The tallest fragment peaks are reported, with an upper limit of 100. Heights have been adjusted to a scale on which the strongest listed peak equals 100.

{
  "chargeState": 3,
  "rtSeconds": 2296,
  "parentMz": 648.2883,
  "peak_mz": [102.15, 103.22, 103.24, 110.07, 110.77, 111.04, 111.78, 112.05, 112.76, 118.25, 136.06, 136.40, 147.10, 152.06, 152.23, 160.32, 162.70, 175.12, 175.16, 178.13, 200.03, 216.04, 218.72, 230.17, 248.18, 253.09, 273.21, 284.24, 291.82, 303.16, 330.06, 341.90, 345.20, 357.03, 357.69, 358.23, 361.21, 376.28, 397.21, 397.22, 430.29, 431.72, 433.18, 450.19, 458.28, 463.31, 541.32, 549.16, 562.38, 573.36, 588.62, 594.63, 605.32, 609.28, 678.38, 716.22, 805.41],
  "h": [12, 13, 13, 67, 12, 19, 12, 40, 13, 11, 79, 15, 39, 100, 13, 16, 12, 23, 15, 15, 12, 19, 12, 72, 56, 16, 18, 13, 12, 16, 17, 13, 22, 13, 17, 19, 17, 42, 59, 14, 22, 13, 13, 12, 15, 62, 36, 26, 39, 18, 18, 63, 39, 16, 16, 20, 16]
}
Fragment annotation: y1+ 376.28 | y2+ 463.31 | y3+ 562.38 | y4+ 805.41 | b1+ 345.20 | b2+ 458.28 | b3+ 605.32 | b3-CH4SO+ 541.32 | b4-CH4SO+ 678.38 | a2+ 430.29 | immonium H 110.07 | immonium Y(ph) 216.04 | intact tag 230.17
Leading candidate: [TMT6plex]-DIM[Oxidation]HDS[Phospho]NY[Phospho]VSK[TMT6plex] (0.99)
Mods: a TMT 6/10/11-plex tag on the N-terminus, oxidation on M3, phosphorylation on S6, phosphorylation on Y8 and a TMT 6/10/11-plex tag on K11
Monoisotopic mass: 1941.8350 Da
Precursor mass error: +4.1 ppm
Bond coverage: 7 of 10
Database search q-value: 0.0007
From protein: Platelet-derived growth factor receptor alpha (PDGFRA, P16234)
Residues: 842-852
Protein's organism: Homo sapiens
Neutral mass: 1941.843 Da

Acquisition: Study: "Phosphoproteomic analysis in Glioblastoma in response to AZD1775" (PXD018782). organism=Homo sapiens. Sample details: strain: patient-derived xenograft line GBM84; material: glioblastoma xenograft tumour tissue; health: glioblastoma; method: TMT6plex labelling. The peptides result from digestion with trypsin. Fragmentation method: HCD.